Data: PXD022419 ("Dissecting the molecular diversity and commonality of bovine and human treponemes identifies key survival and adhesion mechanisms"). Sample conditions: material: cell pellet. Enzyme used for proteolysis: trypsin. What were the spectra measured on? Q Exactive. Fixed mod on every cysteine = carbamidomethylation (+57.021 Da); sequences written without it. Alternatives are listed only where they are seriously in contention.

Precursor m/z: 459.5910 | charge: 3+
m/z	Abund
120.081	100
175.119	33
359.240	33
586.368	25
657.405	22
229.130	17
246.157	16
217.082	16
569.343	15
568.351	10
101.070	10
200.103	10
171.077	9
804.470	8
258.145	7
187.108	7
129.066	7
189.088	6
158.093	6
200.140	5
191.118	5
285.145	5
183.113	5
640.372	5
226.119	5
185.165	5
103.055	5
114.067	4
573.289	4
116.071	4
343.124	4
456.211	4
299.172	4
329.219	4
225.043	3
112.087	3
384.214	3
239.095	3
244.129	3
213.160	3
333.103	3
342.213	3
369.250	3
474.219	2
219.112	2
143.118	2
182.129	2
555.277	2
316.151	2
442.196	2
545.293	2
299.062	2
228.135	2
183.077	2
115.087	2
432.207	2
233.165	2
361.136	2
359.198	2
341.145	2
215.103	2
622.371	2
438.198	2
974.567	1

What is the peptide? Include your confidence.
1. TDVSGLFAQVIAR (0.99)

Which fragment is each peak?
* 101.07 = immonium Q
* 112.09 = immonium R-17
* 120.08 = immonium F
* 158.09 = y1-17
* 175.12 = y1
* 185.17 = int. VI-28
* 187.11 = int. VS
* 189.09 = a2
* 191.12 = int. FA-28
* 200.10 = int. AQ
* 200.14 = int. QV-28
* 213.16 = int. VI
* 215.10 = int. DV
* 217.08 = b2
* 219.11 = int. FA
* 226.12 = int. VSG-18
* 228.14 = int. QV
* 229.13 = y2-17
* 244.13 = int. VSG
* 246.16 = y2
* 258.15 = int. SGL
* 299.17 = int. AQV
* 316.15 = b3
* 342.21 = y3-17
* 359.24 = y3
* 442.20 = b5-18
* 545.29 = a6
* 555.28 = b6-18
* 569.34 = y5-17
* 573.29 = b6
* 586.37 = y5
* 640.37 = y6-17
* 657.41 = y6
* 804.47 = y7